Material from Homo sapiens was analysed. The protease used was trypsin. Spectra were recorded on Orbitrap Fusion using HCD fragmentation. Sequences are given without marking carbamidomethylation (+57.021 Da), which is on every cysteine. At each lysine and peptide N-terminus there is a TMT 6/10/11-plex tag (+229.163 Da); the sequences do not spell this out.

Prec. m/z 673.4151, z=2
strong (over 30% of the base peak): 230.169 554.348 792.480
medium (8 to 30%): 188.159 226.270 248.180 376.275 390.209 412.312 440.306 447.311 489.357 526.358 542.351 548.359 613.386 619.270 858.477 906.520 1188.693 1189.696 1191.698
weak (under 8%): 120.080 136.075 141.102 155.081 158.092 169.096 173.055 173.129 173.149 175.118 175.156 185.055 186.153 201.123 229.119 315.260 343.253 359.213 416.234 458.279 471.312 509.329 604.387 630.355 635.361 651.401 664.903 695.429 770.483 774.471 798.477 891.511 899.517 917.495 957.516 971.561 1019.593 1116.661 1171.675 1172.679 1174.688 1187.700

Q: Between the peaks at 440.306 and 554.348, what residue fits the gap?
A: Measured gap 114.042 versus residue mass 114.043: a match to asparagine (N).

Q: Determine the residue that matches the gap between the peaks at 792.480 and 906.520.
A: The two peaks differ by 114.040; this matches asparagine (N), residue mass 114.043.

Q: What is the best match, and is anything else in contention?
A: PLNPFTAK (90%)

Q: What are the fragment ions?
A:
120.080  F immonium
230.169  whole tag
376.275  y1
412.312  a2
440.306  b2
447.311  y2
526.358  a3
548.359  y3
554.348  b3
651.401  b4
664.903  parent-NH3^2
695.429  y4
774.471  y5-H2O
792.480  y5
899.517  b6
906.520  y6

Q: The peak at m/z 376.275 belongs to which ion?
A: m/z 376.275, ion y1, the last residue (K), charge 1+.

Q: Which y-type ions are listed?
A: y1, y2, y3, y4, y5 and y6.